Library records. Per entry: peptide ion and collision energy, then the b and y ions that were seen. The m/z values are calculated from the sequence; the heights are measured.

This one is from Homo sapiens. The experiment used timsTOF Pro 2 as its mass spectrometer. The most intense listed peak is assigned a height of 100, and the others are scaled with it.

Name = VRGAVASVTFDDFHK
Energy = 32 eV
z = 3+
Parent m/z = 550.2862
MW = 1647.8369
256.177   14% = b2
284.172   31% = y2
321.190   15% = b7++
384.235   8% = b4
404.685   9% = y6++
421.248   8% = b9++
431.240   26% = y3
455.209   29% = y7++
483.304   33% = b5
504.743   7% = y8++
546.267   14% = y4
554.341   16% = b6
609.809   20% = b12++
641.373   100% = b7
661.294   59% = y5
697.341   13% = y13++
740.441   34% = b8
808.362   68% = y6
841.489   13% = b9
909.410   98% = y7
988.557   9% = b10
1008.479   12% = y8
1095.510   9% = y9
1166.548   9% = y10
1365.680   12% = b13
END

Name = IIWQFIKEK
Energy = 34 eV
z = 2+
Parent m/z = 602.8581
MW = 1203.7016
276.155   63% = y2
404.250   66% = y3
517.334   70% = y4
541.313   48% = b4
664.403   81% = y5
792.461   53% = y6
978.541   100% = y7
1058.603   35% = b8
1091.625   36% = y8
END

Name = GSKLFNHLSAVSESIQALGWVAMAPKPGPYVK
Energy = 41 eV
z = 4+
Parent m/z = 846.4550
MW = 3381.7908
273.156   35% = b3
386.240   49% = b4
392.709   53% = b7++
449.251   74% = b8++
492.767   40% = b9++
506.297   28% = y4
528.285   43% = b10++
533.308   31% = b5
577.819   50% = b11++
579.821   33% = y11++
621.336   33% = b12++
629.355   50% = y12++
647.351   30% = b6
660.372   25% = y6
685.857   54% = b13++
722.394   36% = y13++
729.373   36% = b14++
750.905   38% = y14++
784.410   40% = b7
785.915   23% = b15++
788.466   22% = y7
807.447   49% = y15++
842.966   56% = y16++
885.463   56% = b17++
885.519   29% = y8
897.494   14% = b8
906.995   100% = y17++
942.005   46% = b18++
956.556   30% = y9
970.515   19% = b19++
984.526   21% = b9
1007.053   40% = y19++
1055.563   30% = b10
1071.574   22% = y20++
1087.597   16% = y10
1113.089   56% = b21++
1115.090   23% = y21++
1148.608   37% = b22++
1154.632   44% = b11
1158.634   35% = y11
1200.143   26% = y23++
1243.659   25% = y24++
1249.647   38% = b24++
1257.702   18% = y12
1368.731   28% = y26++
1370.706   32% = b13
1457.738   23% = b14
1500.803   10% = y14
1570.822   5% = b15
END

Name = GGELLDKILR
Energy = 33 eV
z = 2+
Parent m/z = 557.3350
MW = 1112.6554
244.093   34% = b3
288.203   37% = y2
357.177   21% = b4
401.287   26% = y3
470.261   47% = b5
529.382   67% = y4
585.288   22% = b6
644.409   100% = y5
713.383   20% = b7
757.493   65% = y6
826.467   32% = b8
870.577   67% = y7
939.551   16% = b9
999.620   10% = y8
END

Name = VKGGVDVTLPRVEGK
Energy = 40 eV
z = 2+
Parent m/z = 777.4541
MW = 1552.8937
285.192   53% = b3
333.177   51% = y3
556.309   100% = b6
588.346   16% = y5
655.377   37% = b7
685.399   56% = y6
756.425   94% = b8
798.483   48% = y7
869.509   6% = b9
899.531   38% = y8
998.599   8% = y9
1113.626   24% = y10
1212.695   28% = y11
1269.716   55% = y12
1326.738   77% = y13
1454.833   19% = y14
END

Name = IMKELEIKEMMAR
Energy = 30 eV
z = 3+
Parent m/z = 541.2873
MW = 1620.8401
504.254   51% = y8++
508.237   100% = y4
625.318   64% = y10++
637.280   57% = y5
689.365   43% = y11++
744.396   22% = b6
754.885   71% = y12++
765.375   27% = y6
857.480   5% = b7
878.459   39% = y7
1007.501   19% = y8
1120.585   57% = y9
1249.628   26% = y10
END

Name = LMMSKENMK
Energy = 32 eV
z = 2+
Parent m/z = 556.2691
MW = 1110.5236
278.153   68% = y2
376.172   37% = b3
463.204   44% = b4
521.239   43% = y4
649.334   90% = y5
736.366   100% = y6
834.385   17% = b7
867.406   65% = y7
965.425   56% = b8
998.447   39% = y8
END

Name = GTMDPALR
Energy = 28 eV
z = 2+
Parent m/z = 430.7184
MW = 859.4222
288.203   11% = y2
359.240   5% = y3
405.144   7% = b4
456.293   100% = y4
571.320   17% = y5
702.360   25% = y6
END

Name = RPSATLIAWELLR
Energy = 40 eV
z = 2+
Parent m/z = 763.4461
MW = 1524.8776
626.362   100% = b6
739.446   52% = b7
810.483   68% = b8
900.530   83% = y7
996.562   62% = b9
1114.662   28% = y9
1125.605   62% = b10
1238.689   97% = b11
1351.773   55% = b12
1369.784   34% = y12
END